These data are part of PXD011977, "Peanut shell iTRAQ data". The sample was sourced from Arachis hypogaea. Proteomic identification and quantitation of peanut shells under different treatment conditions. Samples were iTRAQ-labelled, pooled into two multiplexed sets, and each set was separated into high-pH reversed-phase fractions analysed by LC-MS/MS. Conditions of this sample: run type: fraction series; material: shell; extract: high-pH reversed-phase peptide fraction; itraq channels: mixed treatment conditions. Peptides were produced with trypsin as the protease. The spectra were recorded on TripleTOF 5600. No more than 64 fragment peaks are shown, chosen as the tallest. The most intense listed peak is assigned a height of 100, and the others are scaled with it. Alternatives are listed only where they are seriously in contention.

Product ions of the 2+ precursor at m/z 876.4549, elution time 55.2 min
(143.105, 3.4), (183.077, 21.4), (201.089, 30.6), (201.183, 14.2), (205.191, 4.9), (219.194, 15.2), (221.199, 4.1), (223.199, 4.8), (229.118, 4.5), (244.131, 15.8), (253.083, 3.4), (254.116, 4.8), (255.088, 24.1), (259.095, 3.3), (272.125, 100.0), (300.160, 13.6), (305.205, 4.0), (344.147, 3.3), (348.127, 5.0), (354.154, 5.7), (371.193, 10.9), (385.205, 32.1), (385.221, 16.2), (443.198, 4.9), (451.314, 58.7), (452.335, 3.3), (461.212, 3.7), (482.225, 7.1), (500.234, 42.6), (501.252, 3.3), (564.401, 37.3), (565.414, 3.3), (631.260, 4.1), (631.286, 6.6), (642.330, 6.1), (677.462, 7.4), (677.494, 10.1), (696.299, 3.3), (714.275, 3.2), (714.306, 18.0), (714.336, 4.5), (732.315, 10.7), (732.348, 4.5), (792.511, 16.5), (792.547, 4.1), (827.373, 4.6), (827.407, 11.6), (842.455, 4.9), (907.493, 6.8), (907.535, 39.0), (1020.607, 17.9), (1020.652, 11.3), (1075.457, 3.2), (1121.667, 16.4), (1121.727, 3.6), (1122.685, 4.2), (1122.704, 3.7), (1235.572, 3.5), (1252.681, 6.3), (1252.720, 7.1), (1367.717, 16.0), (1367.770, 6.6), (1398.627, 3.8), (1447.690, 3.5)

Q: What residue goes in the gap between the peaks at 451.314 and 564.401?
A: Here the gap is 113.087, a match for leucine or isoleucine (L/I) with its residue mass of 113.084.

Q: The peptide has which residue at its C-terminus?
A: K, lysine.

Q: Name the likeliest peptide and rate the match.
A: (ac)-SAALDMTLDDIIK(itraq8) (near certain, 99%)

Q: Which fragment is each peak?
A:
272.125	b3
451.314	y1
500.234	b5
907.535	y5
564.401	y2
385.205	b4
201.089	b2
183.077	b2-H2O
714.306	b7-H2O
1020.607	y6
792.511	y4
1121.667	y7
1367.717	y9
244.131	a3
300.160	internal ALD
827.407	b8-H2O
371.193	internal AALD
732.315	b7
677.494	y3
482.225	b5-H2O
1252.720	y8
631.286	b6
348.127	internal DMT
254.116	b3-H2O
229.118	internal LD
1122.685	y7+i
461.212	internal LDMT
344.147	internal LDD
565.414	y2+i
1075.457	b10

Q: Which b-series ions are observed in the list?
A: b2, b3, b4, b5, b6, b7 and b10.

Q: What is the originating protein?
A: RRM domain-containing protein (Ahy_A08g039194, A0A445BVK4), residues 2 to 14; the same sequence is also encoded elsewhere (other genes: 1).

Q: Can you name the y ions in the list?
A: y1, y2, y3, y4, y5, y6, y7, y8 and y9.